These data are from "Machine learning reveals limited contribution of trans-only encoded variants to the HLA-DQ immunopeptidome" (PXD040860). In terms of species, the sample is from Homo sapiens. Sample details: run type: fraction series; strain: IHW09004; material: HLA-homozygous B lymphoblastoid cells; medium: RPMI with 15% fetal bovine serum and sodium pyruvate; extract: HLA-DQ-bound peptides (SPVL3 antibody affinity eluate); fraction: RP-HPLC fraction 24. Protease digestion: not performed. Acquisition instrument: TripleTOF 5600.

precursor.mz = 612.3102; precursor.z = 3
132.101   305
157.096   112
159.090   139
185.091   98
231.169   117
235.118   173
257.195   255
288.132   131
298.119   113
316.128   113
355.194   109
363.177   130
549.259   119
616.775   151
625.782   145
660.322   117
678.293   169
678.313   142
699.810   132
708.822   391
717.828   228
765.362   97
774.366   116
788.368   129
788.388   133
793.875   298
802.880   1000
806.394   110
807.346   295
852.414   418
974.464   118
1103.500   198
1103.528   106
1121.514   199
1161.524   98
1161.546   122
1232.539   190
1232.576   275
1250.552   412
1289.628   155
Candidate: EWKPHGAWEEPSLGVL [near certain, 99%]
Modified residues: none | Chemical formula: C86H123N21O24 | Intensity explained: 78% | Order not fixed by the main ion series: E1-W2, K3-A7, W8-E9, P11-S12
Fragment annotation: 132.101 [y1] | 157.096 [int GV] | 159.090 [imm. W] | 185.091 [int PS] | 231.169 [y2] | 235.118 [int PH] | 288.132 [a2] | 298.119 [b2-H2O] | 316.128 [b2] | 355.194 [int PSLG] | 363.177 [int PHGA] | 549.259 [int PHGAW] | 616.775 [b10-H2O++] | 625.782 [b10++] | 660.322 [b5-H2O] | 678.293 [int PHGAWE] | 708.822 [b12-H2O++] | 717.828 [b12++] | 765.362 [b13-H2O++] | 774.366 [b13++] | 788.388 [b7-H2O] | 793.875 [b14-H2O++] | 802.880 [b14++] | 806.394 [b7] | 852.414 [b15++] | 974.464 [b8-H2O] | 1103.500 [b9-H2O] | 1121.514 [b9] | 1232.539 [b10-H2O] | 1250.552 [b10]